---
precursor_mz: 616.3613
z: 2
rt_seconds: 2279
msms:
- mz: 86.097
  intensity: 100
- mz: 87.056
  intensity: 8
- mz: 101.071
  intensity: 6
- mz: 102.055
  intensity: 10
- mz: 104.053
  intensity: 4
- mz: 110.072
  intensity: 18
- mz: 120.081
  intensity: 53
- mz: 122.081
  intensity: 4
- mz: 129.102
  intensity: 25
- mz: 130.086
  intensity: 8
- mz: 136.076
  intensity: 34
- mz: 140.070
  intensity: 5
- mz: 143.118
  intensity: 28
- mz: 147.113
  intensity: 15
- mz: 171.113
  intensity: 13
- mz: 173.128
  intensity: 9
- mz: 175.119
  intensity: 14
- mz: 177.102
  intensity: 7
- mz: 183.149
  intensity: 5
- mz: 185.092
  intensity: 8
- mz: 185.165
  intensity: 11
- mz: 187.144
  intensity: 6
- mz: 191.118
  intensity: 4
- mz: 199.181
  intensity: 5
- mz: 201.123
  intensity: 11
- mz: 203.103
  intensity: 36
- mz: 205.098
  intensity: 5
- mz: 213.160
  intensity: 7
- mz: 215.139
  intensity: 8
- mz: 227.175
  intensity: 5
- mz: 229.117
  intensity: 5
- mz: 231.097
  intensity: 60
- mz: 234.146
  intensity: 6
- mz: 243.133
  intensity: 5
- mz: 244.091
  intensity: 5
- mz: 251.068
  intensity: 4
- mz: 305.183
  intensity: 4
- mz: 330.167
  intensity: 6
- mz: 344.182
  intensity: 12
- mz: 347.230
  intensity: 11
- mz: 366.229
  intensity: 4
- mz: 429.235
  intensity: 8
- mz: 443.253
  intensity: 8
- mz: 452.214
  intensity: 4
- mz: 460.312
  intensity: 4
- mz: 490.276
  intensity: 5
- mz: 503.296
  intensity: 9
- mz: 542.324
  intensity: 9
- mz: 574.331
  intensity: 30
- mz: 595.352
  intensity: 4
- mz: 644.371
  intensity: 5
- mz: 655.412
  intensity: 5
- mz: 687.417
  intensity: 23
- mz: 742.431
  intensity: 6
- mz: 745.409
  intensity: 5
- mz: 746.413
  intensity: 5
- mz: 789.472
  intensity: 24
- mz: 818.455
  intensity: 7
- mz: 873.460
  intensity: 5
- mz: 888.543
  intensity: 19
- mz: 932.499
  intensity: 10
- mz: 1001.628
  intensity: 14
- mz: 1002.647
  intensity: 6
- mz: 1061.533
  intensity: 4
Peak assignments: 147.11: y1 | 234.15: y2 | 347.23: y3 | 460.31: y4 | 789.47: y7 | 888.54: y8 | 1001.63: y9 | 231.10: b2 | 344.18: b3 | 443.25: b4 | 129.10: y1-H2O | 130.09: y1-NH3 | 203.10: a2 | 330.17: int(TDL) | 429.24: int(IVTD) | 86.10: L/I immonium | 102.06: E immonium
First choice: TEIVTDLILSK 99%
Mods: none
Calculated monoisotopic mass: 1230.7071 Da
Precursor error: +0.8 ppm
Cleavages seen: 7 of 10
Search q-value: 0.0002
Neutral mass: 1230.708 Da

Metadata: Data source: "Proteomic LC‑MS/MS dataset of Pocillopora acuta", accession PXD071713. Sample origin: Pocillopora acuta. The sample: material: whole larvae (pool of 10); time: stage 4 settler. Enzyme: trypsin. The instrument was Q Exactive HF, and the fragmentation method was HCD.